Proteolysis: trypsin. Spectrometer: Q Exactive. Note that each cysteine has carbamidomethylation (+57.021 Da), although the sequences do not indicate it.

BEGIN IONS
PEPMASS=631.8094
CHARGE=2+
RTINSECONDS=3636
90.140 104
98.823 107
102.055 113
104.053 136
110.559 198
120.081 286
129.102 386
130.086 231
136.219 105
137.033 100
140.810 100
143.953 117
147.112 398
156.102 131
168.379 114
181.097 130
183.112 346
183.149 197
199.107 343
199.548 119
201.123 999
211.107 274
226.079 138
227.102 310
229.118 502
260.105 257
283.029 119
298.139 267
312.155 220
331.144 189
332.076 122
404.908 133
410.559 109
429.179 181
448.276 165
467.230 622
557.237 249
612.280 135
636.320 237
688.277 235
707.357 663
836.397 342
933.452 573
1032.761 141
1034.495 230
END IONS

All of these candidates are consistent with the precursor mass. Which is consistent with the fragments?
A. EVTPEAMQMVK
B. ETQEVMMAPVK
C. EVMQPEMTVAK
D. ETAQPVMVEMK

It's A: EVTPEAMQMVK.

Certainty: firm, 99%
Fragment assignments:
201.123: a2
707.357: y6
467.230: y8^2
933.452: y8
229.118: b2
147.112: y1
129.102: y1-18
199.107: internal TP
836.397: y7
227.102: internal PE
211.107: b2-18
298.139: internal PEA
260.105: internal MQ
557.237: internal PEAMQ
636.320: y5
688.277: internal PEAMQM
130.086: y1-17
1034.495: y9
312.155: b3-18
331.144: internal AMQ
429.179: internal PEAM
104.053: imm M
181.097: internal TP-18
102.055: a1